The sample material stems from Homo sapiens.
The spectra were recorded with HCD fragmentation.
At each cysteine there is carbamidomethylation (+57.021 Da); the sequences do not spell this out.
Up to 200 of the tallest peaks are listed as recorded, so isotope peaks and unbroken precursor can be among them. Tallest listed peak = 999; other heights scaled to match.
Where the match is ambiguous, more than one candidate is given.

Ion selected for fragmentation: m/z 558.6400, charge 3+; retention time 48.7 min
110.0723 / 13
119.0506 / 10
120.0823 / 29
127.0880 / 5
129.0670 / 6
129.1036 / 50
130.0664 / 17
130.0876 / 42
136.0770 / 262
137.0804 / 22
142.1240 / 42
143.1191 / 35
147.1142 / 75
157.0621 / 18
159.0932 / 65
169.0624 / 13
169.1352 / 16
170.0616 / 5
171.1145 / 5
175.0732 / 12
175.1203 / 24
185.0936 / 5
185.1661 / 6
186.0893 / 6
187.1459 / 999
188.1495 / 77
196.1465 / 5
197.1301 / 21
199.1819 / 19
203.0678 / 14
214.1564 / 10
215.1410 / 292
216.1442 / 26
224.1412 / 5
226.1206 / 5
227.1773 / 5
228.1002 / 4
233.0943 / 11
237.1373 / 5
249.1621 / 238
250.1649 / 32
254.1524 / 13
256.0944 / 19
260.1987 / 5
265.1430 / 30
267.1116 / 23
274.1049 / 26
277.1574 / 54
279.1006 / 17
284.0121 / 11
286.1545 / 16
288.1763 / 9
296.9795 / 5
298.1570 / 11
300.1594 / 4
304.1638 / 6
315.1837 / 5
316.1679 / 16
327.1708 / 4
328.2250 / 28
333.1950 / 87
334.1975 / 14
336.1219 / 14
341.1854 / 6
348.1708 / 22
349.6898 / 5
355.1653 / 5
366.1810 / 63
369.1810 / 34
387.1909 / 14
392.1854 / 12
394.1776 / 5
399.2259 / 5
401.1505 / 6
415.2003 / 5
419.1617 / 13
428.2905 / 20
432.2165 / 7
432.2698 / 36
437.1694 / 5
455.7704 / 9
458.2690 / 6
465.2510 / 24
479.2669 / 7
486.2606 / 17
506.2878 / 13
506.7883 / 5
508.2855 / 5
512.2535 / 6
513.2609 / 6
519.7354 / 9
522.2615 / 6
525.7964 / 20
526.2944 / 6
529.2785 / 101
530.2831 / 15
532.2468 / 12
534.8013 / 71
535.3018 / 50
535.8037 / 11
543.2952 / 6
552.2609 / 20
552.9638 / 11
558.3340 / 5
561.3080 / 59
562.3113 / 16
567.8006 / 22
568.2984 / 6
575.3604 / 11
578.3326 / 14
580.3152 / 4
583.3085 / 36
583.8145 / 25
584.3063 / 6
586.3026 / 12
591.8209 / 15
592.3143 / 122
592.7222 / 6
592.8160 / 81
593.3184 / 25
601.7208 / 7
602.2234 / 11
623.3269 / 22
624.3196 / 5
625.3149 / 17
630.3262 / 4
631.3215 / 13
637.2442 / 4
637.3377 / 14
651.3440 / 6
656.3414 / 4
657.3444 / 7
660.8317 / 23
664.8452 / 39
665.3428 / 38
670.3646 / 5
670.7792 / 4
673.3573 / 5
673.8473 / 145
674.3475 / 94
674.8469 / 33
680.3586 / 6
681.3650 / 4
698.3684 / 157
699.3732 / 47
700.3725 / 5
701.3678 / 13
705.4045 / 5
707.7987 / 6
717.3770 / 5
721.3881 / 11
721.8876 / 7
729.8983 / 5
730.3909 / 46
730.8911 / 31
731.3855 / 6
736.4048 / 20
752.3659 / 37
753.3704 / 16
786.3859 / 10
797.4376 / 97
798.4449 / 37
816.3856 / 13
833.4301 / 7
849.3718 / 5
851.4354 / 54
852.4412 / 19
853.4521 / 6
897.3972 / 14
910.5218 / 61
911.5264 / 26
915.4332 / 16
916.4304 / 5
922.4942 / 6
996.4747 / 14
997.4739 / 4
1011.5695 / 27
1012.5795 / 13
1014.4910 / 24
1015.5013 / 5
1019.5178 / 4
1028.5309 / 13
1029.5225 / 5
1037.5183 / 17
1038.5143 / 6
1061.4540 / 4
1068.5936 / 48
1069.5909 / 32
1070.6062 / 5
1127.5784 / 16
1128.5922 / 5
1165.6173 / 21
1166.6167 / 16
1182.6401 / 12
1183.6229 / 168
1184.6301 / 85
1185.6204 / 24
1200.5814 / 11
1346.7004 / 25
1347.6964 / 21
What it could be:
* TIIYN[+0.9840]GTLVHEVWK, 99%
Calculated mass: 1672.8825 Da
Explained intensity: 76%
Backbone bonds with an ion: 11 of 13
Protein: Protein-glutamine gamma-glutamyltransferase E (TGM3, Q08188)
Observed mass: 1672.898 Da
Fragment matches: imm(H) (110.07) | y1-H2O (129.10) | y1-NH3 (130.09) | imm(Y) (136.08) | imm(Y) M+1 (137.08) | y1 (147.11) | imm(W) (159.09) | a2 (187.15) | a2 M+1 (188.15) | b2-H2O (197.13) | internal-II-CO (199.18) | b2 (215.14) | b2 M+1 (216.14) | internal-II (227.18) | internal-VH (237.14) | internal-IY-CO (249.16) | internal-IY-CO M+1 (250.16) | internal-N[+0.9840]GT-H2O (256.09) | internal-HE (267.11) | internal-N[+0.9840]GT (274.10) | internal-IY (277.16) | internal-YN[+0.9840] (279.10) | y2-H2O (315.18) | y2-NH3 (316.17) | b3 (328.23) | y2 (333.20) | y2 M+1 (334.20) | internal-YN[+0.9840]G (336.12) | internal-VHE-H2O (348.17) | y5²⁺ (349.69) | internal-VHE (366.18) | internal-N[+0.9840]GTL (387.19) | internal-IYN[+0.9840] (392.19) | y6²⁺ (399.23) | internal-EVW (415.20) | internal-YN[+0.9840]GT (437.17) | internal-VHEV (465.25) | internal-LVHE (479.27) | y8²⁺ (506.29) | y8²⁺ M+1 (506.79) | y9-H2O²⁺ (525.80) | y9-H2O²⁺ M+1 (526.29) | y9²⁺ (534.80) | y9²⁺ M+1 (535.30) | y9²⁺ M+2 (535.80) | y4-H2O (543.30) | internal-HEVW (552.26) | parent-NH3³⁺ (552.96) | y4 (561.31) | y4 M+1 (562.31) | y10-H2O²⁺ (583.31) | y10-H2O²⁺ M+1 (583.81) | y10²⁺ (592.31) | y10²⁺ M+1 (592.82) | y10²⁺ M+2 (593.32) | y11-H2O²⁺ (664.85) | y11-H2O²⁺ M+1 (665.34) | y11²⁺ (673.85) | y11²⁺ M+1 (674.35) | y11²⁺ M+2 (674.85) | y5-H2O (680.36) | y5-H2O M+1 (681.37) | y5 (698.37) | y5 M+1 (699.37) | y5 M+2 (700.37) | y12-H2O²⁺ (721.39) | y12-H2O²⁺ M+1 (721.89) | y12²⁺ (730.39) | y12²⁺ M+1 (730.89) | y6 (797.44) | y6 M+1 (798.44) | y7 (910.52) | y7 M+1 (911.53) | y8 (1011.57) | y8 M+1 (1012.58) | y9 (1068.59) | y9 M+1 (1069.59) | y10-H2O (1165.62) | y10-H2O M+1 (1166.62) | y10 (1183.62) | y10 M+1 (1184.63)